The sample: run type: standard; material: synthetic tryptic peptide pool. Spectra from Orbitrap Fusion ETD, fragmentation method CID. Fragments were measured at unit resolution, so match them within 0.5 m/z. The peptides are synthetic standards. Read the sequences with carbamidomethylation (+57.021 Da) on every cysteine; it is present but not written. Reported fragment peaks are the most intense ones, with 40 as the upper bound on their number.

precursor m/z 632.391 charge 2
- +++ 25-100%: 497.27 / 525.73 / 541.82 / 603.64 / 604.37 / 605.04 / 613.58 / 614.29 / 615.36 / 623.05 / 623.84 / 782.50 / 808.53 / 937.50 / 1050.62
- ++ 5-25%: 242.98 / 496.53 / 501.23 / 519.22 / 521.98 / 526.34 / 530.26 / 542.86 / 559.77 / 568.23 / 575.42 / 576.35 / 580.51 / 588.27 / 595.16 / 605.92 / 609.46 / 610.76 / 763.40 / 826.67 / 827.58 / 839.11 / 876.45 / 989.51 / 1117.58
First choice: NVLEGIHLIKK
Estimated confidence: 0.99
Alternatives: n/a
Theoretical neutral mass: 1262.7711 Da
Bond coverage: 8 of 10
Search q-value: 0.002
Neutral mass: 1262.767 Da
Peak labels: 623.05 [prec-H2O^2] | 525.73 [y9^2] | 1050.62 [y9] | 808.53 [y7] | 937.50 [y8] | 989.51 [b9] | 501.23 [y4] | 575.42 [y10^2] | 1117.58 [b10] | 763.40 [b7] | 876.45 [b8]